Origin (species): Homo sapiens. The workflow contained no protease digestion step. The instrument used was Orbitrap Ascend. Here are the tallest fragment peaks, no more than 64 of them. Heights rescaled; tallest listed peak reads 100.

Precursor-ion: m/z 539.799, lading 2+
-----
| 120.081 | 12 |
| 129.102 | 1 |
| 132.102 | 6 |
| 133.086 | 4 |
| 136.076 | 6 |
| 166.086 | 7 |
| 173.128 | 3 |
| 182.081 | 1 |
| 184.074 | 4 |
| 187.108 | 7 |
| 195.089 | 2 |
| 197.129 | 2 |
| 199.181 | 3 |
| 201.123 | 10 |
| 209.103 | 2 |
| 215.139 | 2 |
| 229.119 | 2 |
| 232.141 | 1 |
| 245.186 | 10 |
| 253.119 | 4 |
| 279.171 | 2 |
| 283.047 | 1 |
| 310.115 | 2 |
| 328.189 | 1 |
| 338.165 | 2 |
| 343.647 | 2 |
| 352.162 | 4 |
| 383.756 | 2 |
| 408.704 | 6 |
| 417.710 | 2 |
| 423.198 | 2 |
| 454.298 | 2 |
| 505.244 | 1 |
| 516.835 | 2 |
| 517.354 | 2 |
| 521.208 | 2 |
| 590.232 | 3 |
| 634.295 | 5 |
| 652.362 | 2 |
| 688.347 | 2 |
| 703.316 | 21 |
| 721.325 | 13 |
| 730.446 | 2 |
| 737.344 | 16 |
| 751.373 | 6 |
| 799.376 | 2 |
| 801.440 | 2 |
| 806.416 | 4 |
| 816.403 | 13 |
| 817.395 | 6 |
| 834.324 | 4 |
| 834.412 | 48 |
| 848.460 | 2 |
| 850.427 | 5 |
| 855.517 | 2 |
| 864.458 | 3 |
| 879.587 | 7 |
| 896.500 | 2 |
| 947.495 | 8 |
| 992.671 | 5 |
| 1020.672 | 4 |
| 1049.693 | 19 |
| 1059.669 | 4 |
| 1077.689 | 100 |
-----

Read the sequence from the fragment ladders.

A precursor at m/z 539.799 with charge 2+ means a neutral mass of 1077.583 Da.

Series: b; read from: N-terminus; start: a proton (1.007):
b2 195.089: +194.082 = possibly G + H (order not shown)
b3 310.115: +115.026 = D
b5 521.208: +211.093 = possibly N + P (order not shown)
b6 634.295: +113.087 = L/I
b7 721.325: +87.030 = S
b8 834.412: +113.087 = L/I
b9 947.495: +113.083 = L/I
The last b ion falls 113.09 short of MH+ minus water, which corresponds to L/I

Sequence with mass gaps: [gap 194.082]D[gap 211.093]LSLLL. L is written for L/I.

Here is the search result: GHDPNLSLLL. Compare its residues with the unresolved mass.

GH accounts for the 194.082 gap (calc. 194.080).
PN accounts for the 211.093 gap (calc. 211.096).
Total: 1077.582 Da calculated, 1077.583 Da from the precursor.

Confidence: confident
Assigned peaks: {"y1": 132.102, "y2": 245.186, "b2": 195.089, "b3": 310.115, "b5": 521.208, "b6": 634.295, "b7": 721.325, "b8": 834.412, "b8^2": 417.710, "b9": 947.495, "b7-H2O": 703.316, "b7-H2O^2": 352.162, "b8-H2O": 816.403, "b8-H2O^2": 408.704, "a8": 806.416}